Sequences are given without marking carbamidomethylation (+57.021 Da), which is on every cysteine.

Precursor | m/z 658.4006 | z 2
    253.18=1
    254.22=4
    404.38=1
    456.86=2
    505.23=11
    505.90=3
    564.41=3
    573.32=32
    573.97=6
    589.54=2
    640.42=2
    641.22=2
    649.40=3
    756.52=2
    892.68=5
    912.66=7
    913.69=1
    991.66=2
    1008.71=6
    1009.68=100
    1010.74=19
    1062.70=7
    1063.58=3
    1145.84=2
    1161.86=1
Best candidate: AVK[Label:13C(6)15N(2)]PPIIYGDVK[Label:13C(6)15N(2)] (confident, 99%)
Modified residues: a heavy SILAC label on K3 and a heavy SILAC label on K12 | Monoisotopic mass: 1314.7882 Da | Mass error: -1.2 ppm | Explained intensity: 87% | From protein: 5-methyltetrahydropteroyltriglutamate--homocysteine methyltransferase (metE, A6QE38) | Location: 505-516 | Organism: Staphylococcus aureus | Precursor neutral mass: 1314.787 Da | Residues the ladder does not order: A1-V2, P5-D10
Interpreted peaks:
m/z 254.22: y2
m/z 912.66: y8
m/z 1009.68: y9
m/z 505.23: y9(2+)
m/z 1145.84: y10
m/z 573.32: y10(2+)
m/z 404.38: b4
m/z 1062.70: b10
m/z 1161.86: b11
m/z 991.66: y9-H2O
m/z 564.41: y10-H2O(2+)
m/z 649.40: prec-H2O(2+)
m/z 913.69: y8 iso1
m/z 1010.74: y9 iso1
m/z 1063.58: b10 iso1

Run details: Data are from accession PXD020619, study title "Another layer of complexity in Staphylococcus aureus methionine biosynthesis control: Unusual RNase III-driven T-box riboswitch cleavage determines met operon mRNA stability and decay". This sample is of Staphylococcus aureus subsp. aureus str. Newman origin. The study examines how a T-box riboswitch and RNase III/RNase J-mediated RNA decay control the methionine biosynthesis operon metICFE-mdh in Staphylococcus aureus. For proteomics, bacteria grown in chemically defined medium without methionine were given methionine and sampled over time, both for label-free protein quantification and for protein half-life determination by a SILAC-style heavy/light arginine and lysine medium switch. Digestion: trypsin. Frag. method: CID. Fragments were measured at unit resolution, so match them within 0.5 m/z.